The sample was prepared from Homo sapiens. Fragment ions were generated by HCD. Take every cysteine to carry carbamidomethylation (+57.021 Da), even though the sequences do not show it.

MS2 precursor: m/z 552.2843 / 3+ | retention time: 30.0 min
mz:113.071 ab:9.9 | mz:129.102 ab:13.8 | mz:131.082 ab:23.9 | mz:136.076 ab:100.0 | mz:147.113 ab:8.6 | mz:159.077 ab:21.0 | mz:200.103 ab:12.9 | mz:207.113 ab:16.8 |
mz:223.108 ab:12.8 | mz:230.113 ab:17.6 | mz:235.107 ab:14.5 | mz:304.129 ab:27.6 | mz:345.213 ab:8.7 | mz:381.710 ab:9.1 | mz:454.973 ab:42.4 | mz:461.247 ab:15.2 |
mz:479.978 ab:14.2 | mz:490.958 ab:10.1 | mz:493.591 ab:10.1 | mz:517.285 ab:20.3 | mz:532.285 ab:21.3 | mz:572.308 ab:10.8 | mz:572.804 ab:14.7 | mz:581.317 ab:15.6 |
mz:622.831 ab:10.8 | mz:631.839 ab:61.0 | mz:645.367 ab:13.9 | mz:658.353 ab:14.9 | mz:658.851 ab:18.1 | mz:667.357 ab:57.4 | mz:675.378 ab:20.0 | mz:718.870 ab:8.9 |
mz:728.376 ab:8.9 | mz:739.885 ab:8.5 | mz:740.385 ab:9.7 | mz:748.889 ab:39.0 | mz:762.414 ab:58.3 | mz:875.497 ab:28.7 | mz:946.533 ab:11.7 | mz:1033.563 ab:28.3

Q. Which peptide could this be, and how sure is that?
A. GTYATQSALSSSRPTK (99%)

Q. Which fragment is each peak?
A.
129.10 y1-H2O
131.08 a2
136.08 immonium Y
147.11 y1
159.08 b2
207.11 internal-YA-CO
230.11 internal-TQ
235.11 internal-YA
304.13 b3-H2O
345.21 y3
381.71 y7++
517.29 y10++
572.31 y11-H2O++
572.80 y11-NH3++
581.32 y11++
622.83 y12-H2O++
631.84 y12++
658.35 y6-NH3
667.36 y13++
675.38 y6
739.89 y14-H2O++
740.39 y14-H2O++ isotope
748.89 y14++
762.41 y7
875.50 y8
946.53 y9
1033.56 y10

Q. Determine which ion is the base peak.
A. m/z 136.076: immonium Y, the immonium ion of tyrosine.